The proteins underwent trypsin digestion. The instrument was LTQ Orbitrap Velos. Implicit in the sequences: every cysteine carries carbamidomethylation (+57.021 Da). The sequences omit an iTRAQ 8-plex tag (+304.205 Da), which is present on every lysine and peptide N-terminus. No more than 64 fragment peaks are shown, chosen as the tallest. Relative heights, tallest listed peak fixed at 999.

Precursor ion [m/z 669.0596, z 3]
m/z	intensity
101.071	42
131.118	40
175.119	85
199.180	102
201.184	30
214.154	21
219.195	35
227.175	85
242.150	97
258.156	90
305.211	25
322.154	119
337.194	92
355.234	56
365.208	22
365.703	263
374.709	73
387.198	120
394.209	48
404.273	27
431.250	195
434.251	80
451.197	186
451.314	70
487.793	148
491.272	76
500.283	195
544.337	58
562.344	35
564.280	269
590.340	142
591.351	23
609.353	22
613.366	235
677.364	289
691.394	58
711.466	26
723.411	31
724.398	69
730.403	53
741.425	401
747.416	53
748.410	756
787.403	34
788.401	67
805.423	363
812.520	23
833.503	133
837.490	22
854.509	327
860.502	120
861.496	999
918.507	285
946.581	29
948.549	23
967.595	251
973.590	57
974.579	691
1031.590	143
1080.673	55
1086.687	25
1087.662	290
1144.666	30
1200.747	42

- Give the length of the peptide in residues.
  Number of residues: 15.

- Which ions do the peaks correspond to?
  175.12: y1 +R, 322.15: y2 +M[Oxidation], 451.20: y3 +E, 564.28: y4 +L, 677.36: y5 +L, 805.42: y6 +Q, 918.51: y7 +L, 1031.59: y8 +L, 1144.67: y9 +I, 434.25: b1 +Q[Deamidated], 491.27: b2 +G, 590.34: b3 +V, 691.39: b4 +T, 748.41: b5 +G, 861.50: b6 +L, 974.58: b7 +I, 1087.66: b8 +L, 1200.75: b9 +L, 258.16: y2-CH4SO, 387.20: y3-CH4SO, 500.28: y4-CH4SO, 613.37: y5-CH4SO, 741.43: y6-CH4SO, 787.40: y6-H2O, 788.40: y6-NH3, 394.21: y6-H2O(2+), 854.51: y7-CH4SO, 967.60: y8-CH4SO, 1080.67: y9-CH4SO, 730.40: b5-H2O, 562.34: a3, 833.50: a6, 946.58: a7, 199.18: int(LI-CO), 214.15: int(LQ-CO), 227.18: int(LI), 242.15: int(LQ), 355.23: int(LLQ), 101.07: imm Q, 305.21: cleaved tag

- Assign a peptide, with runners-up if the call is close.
  Q[Deamidated]GVTGLILLQLLEM[Oxidation]R, probability 0.99

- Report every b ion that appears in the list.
  b1, b2, b3, b4, b5, b6, b7, b8 and b9.

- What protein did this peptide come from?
  Small ribosomal subunit protein uS4c (rps4, A0T0H2), residues 79 to 93.

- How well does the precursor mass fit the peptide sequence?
  Computed m/z 669.0605, giving -1.3 ppm error.

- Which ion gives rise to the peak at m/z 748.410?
  At m/z 748.410 the ion is b5, which denotes the first 5 residues (QGVTG), charge 1+.